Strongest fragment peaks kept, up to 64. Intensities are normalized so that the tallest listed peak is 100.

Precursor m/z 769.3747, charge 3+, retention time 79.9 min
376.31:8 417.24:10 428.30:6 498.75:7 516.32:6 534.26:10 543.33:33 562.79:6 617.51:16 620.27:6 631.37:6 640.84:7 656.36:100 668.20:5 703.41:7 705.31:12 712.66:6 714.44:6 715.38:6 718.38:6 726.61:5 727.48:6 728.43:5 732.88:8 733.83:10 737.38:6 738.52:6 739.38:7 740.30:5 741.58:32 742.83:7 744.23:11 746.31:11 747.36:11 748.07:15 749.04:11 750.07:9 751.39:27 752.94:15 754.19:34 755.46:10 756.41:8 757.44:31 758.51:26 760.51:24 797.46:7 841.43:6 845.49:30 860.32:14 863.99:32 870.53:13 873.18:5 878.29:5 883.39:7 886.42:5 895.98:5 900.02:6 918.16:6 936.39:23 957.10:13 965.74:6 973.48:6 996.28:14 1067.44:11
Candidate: (tmt)-N(deam)FLYDIAGC(cam)SGNFTVQNR, probability 0.85
Modifications: a TMT 6/10/11-plex tag on the N-terminus, deamidation on N1 and carbamidomethylation on C9 | Chemical formula: C98[13C]4H153N26[15N]O32S | Calculated mass: 2305.1000 Da | Precursor mass error: +1.0 ppm | Explained intensity: 21% | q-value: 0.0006 | Protein match: GMP synthase [glutamine-hydrolyzing] (Gmps, Q3THK7) | Protein's organism: Mus musculus | Order taken from the database: N1-D5, G8-G11, N12-F13, Q16-R18
Matched peaks:
m/z 845.49: b13^2
m/z 751.39: b4-NH3
m/z 936.39: b15-H2O^2
m/z 996.28: b6
m/z 860.32: y7-H2O
m/z 746.31: y6-H2O
m/z 1067.44: b7
m/z 417.24: y3
m/z 883.39: b5
m/z 516.32: y4
m/z 620.27: y11^2
m/z 895.98: b14^2
m/z 878.29: y7

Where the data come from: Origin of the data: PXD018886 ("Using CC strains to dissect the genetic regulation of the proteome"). The sample was taken from Mus musculus. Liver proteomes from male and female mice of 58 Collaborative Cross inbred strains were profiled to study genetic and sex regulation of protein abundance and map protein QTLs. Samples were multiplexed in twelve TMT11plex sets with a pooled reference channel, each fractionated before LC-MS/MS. Recorded for this sample: material: liver; strain: Collaborative Cross inbred strains (mixed); mixed: 10 Collaborative Cross mice of both sexes plus pooled reference channel. Digest: trypsin. Spectra were recorded on Orbitrap Fusion Lumos using CID fragmentation. Expect fragment mass errors of up to 0.5 m/z.